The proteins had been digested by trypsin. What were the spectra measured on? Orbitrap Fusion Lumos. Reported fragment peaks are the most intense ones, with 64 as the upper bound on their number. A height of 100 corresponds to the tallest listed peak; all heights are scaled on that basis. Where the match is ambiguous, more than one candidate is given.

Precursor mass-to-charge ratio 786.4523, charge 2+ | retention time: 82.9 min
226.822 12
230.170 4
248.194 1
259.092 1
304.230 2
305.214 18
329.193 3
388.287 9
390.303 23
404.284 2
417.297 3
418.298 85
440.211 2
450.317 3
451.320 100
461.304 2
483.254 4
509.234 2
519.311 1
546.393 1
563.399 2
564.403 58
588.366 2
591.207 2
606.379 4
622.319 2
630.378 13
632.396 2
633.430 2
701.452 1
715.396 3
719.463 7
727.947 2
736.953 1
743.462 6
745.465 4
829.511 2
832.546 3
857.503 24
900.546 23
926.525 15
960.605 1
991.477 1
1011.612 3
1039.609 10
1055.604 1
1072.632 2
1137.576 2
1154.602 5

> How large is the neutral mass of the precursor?
Neutral mass = 2 × (m/z − 1.00728) = 1570.890 Da.

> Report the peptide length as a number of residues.
The peptide is 8 residues long.

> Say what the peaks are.
451.320: y1 +K(+304.21) | 564.403: y2 +L | 715.396: y3 +C(+47.98) | 1154.602: y7 | 418.298: b1 +(+304.21)-L | 630.378: b3 +PD | 743.462: b4 +L | 857.503: b5 +N | 546.393: y2-H2O | 1137.576: y7-NH3 | 991.477: b6-NH3 | 390.303: a1 | 829.511: a5 | 440.211: PDLN internal | 591.207: PDLNC(+47.98) internal | 305.214: intact tag

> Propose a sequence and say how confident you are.
(+304.21)-LPDLNC(+47.98)LK(+304.21), 0.90

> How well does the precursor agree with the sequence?
m/z (calc) = 786.4516; error = +0.9 ppm.

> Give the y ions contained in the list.
y1, y2, y3 and y7.